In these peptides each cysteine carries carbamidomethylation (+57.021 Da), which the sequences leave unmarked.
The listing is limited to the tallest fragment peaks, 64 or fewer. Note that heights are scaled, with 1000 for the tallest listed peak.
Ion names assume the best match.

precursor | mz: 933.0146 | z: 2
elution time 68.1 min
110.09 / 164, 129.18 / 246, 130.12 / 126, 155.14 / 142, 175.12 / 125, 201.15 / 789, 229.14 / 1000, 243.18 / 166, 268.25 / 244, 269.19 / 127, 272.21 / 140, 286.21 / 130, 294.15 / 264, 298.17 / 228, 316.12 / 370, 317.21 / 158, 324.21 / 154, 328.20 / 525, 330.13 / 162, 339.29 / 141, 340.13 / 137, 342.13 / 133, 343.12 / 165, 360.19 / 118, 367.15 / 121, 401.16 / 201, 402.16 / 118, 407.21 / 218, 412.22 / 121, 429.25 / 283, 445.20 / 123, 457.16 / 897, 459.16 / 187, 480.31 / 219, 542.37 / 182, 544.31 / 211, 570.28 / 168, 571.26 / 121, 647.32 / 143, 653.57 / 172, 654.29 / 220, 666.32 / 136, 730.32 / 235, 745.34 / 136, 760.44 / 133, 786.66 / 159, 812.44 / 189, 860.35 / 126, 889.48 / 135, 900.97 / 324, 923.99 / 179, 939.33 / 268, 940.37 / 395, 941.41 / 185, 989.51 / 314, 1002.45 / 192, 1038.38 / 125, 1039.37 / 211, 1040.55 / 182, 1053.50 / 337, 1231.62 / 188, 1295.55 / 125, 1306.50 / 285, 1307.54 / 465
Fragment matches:
y2 294.15
y3 407.21
y4 544.31
y5 730.32
y8 1053.50
b2 229.14
b3 328.20
b4 457.16
b5 570.28
b8 812.44
y1-H2O 129.18
b7-H2O 666.32
a2 201.15
a4 429.25
a5 542.37
parent-H2O^2+ 923.99
imm H 110.09
Shortlist:
  PMVEIGGKPILWHIM(+15.99)K 99%
Formula: C87H141N21O20S2; Precursor mass error: +2.3 ppm

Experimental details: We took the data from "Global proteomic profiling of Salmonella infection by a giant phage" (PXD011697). This sample is of Salmonella phage SPN3US origin. Recorded for this sample: material: cells; medium: M9CA medium with glucose. Proteolytic enzyme: trypsin. The experiment used Orbitrap Fusion Lumos as its mass spectrometer. Fragment masses are of low resolution, good to about 0.5 m/z.